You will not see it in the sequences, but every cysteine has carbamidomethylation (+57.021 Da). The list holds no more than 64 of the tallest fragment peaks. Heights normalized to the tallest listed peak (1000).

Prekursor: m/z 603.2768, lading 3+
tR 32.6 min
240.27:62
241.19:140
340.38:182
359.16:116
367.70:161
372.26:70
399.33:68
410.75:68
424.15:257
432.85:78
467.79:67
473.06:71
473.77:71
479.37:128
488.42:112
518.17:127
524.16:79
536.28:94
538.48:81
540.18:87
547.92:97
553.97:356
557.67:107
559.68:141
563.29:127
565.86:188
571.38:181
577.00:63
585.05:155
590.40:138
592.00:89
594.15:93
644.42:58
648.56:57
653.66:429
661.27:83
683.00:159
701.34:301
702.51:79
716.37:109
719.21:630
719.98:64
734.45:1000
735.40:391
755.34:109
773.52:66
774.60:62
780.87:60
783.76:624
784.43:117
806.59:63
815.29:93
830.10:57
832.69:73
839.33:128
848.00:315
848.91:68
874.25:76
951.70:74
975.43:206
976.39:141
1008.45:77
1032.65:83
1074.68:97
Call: [Acetyl]-AEEMSEKQVYDAHTK
Reliability: 99%
Chemical formula: C76H118N20O29S; Monoisotopic mass: 1806.8094 Da; Share of listed intensity explained: 56%; Backbone bonds with an ion: 10 of 14; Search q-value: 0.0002; From protein: Caveolin-1 (CAV1, P33724); Precursor neutral mass: 1806.809 Da
Fragment matches:
240.27:62 (unknown)
241.19:140 (unknown)
340.38:182 (unknown)
359.16:116 (unknown)
367.70:161 (unknown)
372.26:70 (b3)
399.33:68 (unknown)
410.75:68 (unknown)
424.15:257 (b7++)
432.85:78 (unknown)
467.79:67 (unknown)
473.06:71 (unknown)
473.77:71 (unknown)
479.37:128 (b8-H2O++)
488.42:112 (b8++)
518.17:127 (unknown)
524.16:79 (unknown)
536.28:94 (unknown)
538.48:81 (unknown)
540.18:87 (unknown)
547.92:97 (unknown)
553.97:356 (unknown)
557.67:107 (unknown)
559.68:141 (unknown)
563.29:127 (unknown)
565.86:188 (y14+++)
571.38:181 (y5)
577.00:63 (unknown)
585.05:155 (unknown)
590.40:138 (b5)
592.00:89 (unknown)
594.15:93 (unknown)
644.42:58 (y11-H2O++)
648.56:57 (unknown)
653.66:429 (y11++)
661.27:83 (unknown)
683.00:159 (unknown)
701.34:301 (b6-H2O)
702.51:79 (b6-H2O iso1)
716.37:109 (y6-H2O)
719.21:630 (y12++ or b6)
719.98:64 (unknown)
734.45:1000 (y6)
735.40:391 (y6 iso1)
755.34:109 (unknown)
773.52:66 (unknown)
774.60:62 (unknown)
780.87:60 (b13++)
783.76:624 (y13++)
784.43:117 (unknown)
806.59:63 (unknown)
815.29:93 (unknown)
830.10:57 (unknown)
832.69:73 (unknown)
839.33:128 (unknown)
848.00:315 (y14++)
848.91:68 (unknown)
874.25:76 (unknown)
951.70:74 (unknown)
975.43:206 (b8)
976.39:141 (b8 iso1)
1008.45:77 (unknown)
1032.65:83 (unknown)
1074.68:97 (b9)

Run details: The sample derives from Canis lupus familiaris. Conditions of this sample: treatment: GST-galectin 8 pull-down; extract: apical biotinylation and two-step affinity purification. Protein digestion was performed with trypsin. Instrument: LTQ Orbitrap Elite, CID. Fragment tolerance: 0.5 m/z.